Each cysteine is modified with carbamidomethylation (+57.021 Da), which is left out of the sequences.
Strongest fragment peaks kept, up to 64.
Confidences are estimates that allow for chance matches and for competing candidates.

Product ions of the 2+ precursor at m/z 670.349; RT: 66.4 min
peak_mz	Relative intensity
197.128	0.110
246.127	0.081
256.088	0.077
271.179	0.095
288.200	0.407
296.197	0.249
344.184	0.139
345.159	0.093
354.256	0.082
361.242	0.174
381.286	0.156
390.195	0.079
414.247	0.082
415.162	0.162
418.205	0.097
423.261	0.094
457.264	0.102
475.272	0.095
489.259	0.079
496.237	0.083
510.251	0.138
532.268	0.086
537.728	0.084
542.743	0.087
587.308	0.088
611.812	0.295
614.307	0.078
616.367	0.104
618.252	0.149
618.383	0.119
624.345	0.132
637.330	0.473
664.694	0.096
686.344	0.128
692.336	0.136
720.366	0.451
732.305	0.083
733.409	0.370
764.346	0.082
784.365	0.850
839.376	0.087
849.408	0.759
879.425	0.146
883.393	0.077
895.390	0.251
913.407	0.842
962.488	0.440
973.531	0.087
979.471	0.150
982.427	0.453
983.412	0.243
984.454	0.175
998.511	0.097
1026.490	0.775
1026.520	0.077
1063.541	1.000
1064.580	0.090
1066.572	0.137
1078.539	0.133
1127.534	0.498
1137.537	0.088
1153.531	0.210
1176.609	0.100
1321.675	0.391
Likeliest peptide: VLTLEM[Oxidation]YADLR
Estimated confidence: very high, 99%
Modifications: oxidation on M6; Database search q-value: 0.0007; Residues the ladder does not order: V1-L2, Y7-D9, L10-R11
Peaks accounted for: 271.179 = y2-NH3; 288.200 = y2; 296.197 = b3-H2O; 344.184 = int(TLE); 457.264 = int(LTLE); 611.812 = y10-H2O++; 637.330 = y5; 720.366 = y6-CH4SO; 784.365 = y6; 849.408 = y7-CH4SO; 895.390 = y7-H2O; 913.407 = y7; 962.488 = y8-CH4SO; 1026.490 = y8; 1063.541 = y9-CH4SO; 1127.534 = y9

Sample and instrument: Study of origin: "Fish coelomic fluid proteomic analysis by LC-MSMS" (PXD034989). The peptides come from proteins digested with trypsin. The instrument in this experiment was timsTOF Pro.